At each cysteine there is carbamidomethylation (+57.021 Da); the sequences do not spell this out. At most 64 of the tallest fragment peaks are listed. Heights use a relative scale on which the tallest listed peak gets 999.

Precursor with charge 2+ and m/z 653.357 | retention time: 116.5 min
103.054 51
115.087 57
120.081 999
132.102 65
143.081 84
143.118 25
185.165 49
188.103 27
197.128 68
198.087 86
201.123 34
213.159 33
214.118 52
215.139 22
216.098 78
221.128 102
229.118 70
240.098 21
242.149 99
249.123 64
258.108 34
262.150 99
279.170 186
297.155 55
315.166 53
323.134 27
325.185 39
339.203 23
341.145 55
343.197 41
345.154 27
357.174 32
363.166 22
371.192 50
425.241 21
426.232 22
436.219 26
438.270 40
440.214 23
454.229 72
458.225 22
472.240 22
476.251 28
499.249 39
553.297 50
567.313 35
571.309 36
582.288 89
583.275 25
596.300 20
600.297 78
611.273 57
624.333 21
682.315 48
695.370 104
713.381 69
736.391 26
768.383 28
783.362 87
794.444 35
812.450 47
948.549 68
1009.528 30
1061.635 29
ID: AAVEQTIVNTFL
How sure: 99%
Close rivals: none found
Modified residues: none
Chemical formula: C59H96N14O19
Matched intensity: 75%
From protein: Aminopeptidase (IGS65_002615, A0AAX1K4D9)
Residues: 838-849
Observed mass: 1304.699 Da
Stretches of unproven order: N9-T10
Fragment ions:
115.087,a2
120.081,imm(F)
132.102,y1
143.081,b2
185.165,IV-CO internal
188.103,NT-CO internal
197.128,TI-H2O internal
198.087,NT-H2O internal
201.123,VE-CO internal
213.159,IV internal
214.118,VN internal
215.139,TI internal
216.098,NT internal
221.128,TF-CO internal
229.118,VE internal
240.098,EQ-H2O internal
242.149,b3
249.123,TF internal
258.108,EQ internal
279.170,y2
297.155,VNT-H2O internal
315.166,VNT internal
343.197,a4
345.154,NTF-H2O internal
357.174,VEQ internal
363.166,NTF internal
371.192,b4
458.225,VEQT internal
472.240,EQTI internal
476.251,y4-H2O
499.249,b5
582.288,b6-H2O
583.275,b6-NH3
600.297,b6
695.370,b7-H2O
713.381,b7
794.444,b8-H2O
812.450,b8
1009.528,b10-H2O

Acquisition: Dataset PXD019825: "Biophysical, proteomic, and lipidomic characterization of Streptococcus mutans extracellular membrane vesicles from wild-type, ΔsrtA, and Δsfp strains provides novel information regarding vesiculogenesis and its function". Taxon: Streptococcus mutans serotype C. Protease: trypsin. The spectra were recorded on Q Exactive HF.